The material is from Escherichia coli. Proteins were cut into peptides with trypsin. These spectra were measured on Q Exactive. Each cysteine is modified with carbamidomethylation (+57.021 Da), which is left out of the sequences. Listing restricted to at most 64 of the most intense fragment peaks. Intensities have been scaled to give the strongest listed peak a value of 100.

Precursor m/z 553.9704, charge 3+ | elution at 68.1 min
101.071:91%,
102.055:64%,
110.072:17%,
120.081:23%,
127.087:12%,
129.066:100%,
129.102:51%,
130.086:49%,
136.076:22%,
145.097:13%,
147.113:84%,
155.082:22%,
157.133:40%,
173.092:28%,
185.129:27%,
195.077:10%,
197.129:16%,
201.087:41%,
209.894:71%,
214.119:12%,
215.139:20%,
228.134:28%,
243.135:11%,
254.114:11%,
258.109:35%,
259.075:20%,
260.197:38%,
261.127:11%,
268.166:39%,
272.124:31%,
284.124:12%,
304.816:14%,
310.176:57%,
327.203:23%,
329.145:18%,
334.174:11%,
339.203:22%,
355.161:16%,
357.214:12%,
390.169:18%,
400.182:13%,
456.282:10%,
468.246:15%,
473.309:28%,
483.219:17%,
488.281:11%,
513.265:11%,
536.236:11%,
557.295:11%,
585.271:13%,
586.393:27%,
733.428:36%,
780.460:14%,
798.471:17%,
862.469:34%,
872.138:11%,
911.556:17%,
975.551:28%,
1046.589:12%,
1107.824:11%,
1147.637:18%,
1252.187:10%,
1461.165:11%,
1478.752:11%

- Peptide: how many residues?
  16 residues in total.

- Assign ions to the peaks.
  147.113 → y1 +K
260.197 → y2 +L
473.309 → y4 +NV
586.393 → y5 +I
733.428 → y6 +M(+15.99)
862.469 → y7 +E
975.551 → y8 +L
488.281 → y8^2
1046.589 → y9 +A
1147.637 → y10 +T
129.066 → b2 +GA
258.109 → b3 +E
329.145 → b4 +A
400.182 → b5 +A
513.265 → b6 +L
129.102 → y1-18
130.086 → y1-17
456.282 → y4-17
798.471 → y7-64
911.556 → y8-64
101.071 → a2
254.114 → AEA-18 internal
272.124 → AEA internal
327.203 → INV internal
357.214 → AALT internal
390.169 → LEM(+15.99) internal
102.055 → imm. E

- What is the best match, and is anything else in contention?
  GAEAALTALEM(+15.99)INVLK
P(correct): 99%

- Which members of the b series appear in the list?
  b2, b3, b4, b5 and b6.

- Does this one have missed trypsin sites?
  Zero missed sites.

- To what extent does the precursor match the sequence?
  Taking 553.9710 as the calculated m/z, the error equals -1.2 ppm.